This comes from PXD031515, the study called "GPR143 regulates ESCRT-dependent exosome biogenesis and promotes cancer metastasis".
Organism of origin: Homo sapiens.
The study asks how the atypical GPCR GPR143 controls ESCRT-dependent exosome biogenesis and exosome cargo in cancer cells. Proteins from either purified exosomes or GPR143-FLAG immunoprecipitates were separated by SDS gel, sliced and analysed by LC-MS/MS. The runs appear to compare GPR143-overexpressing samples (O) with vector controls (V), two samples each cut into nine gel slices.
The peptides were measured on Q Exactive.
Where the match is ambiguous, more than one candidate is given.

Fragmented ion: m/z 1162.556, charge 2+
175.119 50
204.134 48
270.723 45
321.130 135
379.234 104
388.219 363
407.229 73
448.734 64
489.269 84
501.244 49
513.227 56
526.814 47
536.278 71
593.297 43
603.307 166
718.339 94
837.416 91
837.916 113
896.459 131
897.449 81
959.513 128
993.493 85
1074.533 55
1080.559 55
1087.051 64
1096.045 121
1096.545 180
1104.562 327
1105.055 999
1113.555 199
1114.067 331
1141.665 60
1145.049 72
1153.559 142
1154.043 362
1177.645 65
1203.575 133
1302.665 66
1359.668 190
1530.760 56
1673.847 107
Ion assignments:
| m/z | ion |
|---|---|
| 204.134 | y2 +GK |
| 388.219 | y4 +PS |
| 489.269 | y5 +T |
| 603.307 | y6 +N |
| 718.339 | y7 +D |
| 959.513 | y9 +LK |
| 1074.533 | y10 +D |
| 1203.575 | y11 +E |
| 1302.665 | y12 +V |
| 1359.668 | y13 +G |
| 1673.847 | y17 |
| 837.416 | y17++ |
| 593.297 | y11-H2O++ |
| 1113.555 | precursor-H3PO4++ |
| 1153.559 | precursor-H2O++ |
| 1154.043 | precursor-NH3++ |
| 837.916 | y17++ isotope |
| 1114.067 | precursor-H3PO4++ isotope |
Ranked matches:
#1 QLS(ph)LEGSGLGVEDLKDNTPSGK: 95%
Molecular formula: C94H159N26O40P
Calculated mass: 2323.0945 Da
Matched intensity: 48%
Bonds covered: 11 of 21
Source protein: Synergin gamma (SYNRG, Q9UMZ2)
Position in protein: 750-771
Species: Homo sapiens
Observed mass: 2323.097 Da
Order taken from the database: Q1-E5, G6-L9, L14-K15, P19-S20, G21-K22